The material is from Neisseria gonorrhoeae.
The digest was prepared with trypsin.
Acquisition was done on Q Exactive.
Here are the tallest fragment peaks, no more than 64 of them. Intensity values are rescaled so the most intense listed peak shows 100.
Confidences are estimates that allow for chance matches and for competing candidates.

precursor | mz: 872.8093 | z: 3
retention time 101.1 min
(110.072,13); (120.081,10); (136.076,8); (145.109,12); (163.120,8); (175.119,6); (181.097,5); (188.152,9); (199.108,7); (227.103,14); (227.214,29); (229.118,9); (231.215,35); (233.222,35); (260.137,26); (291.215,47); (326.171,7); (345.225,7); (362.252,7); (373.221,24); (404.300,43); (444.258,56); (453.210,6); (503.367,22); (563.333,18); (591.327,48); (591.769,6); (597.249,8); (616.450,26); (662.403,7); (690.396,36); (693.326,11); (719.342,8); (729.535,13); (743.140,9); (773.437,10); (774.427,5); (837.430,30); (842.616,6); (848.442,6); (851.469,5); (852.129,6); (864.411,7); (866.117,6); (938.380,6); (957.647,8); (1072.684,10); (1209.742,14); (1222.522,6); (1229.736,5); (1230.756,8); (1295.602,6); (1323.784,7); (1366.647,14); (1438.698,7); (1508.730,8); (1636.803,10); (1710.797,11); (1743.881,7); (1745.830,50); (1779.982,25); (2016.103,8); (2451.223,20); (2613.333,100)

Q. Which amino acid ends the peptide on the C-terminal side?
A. Lysine (K)

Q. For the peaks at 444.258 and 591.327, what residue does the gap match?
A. Taking the difference yields 147.069, in agreement with phenylalanine (F), residue mass 147.068.

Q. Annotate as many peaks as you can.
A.
ion	m/z
b3	444.258
b4	591.327
y1	291.215
y2	404.300
b5	690.396
b6	837.430
b1	260.137
y4	616.450
y14	1779.982
b2	373.221
y3	503.367
a4	563.333
internal PE	227.103
y9	1209.742
y5	729.535
imm(H)	110.072
tag ion	145.109
b14-64	1710.797
y8	1072.684
b6-64	773.437
imm(F)	120.081
internal EV	229.118
y7	957.647
internal PEV	326.171
internal PE-28	199.108
a2	345.225
a5	662.403
y10	1323.784
y6	842.616
prec-64(3+)	851.469

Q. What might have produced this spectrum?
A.
  (+144.10)-DLAFVM(+15.99)PEVMNHDDLLLVLK(+144.10) (confidence 99%)

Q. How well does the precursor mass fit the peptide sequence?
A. We calculate m/z 872.8055, so the error is +4.4 ppm.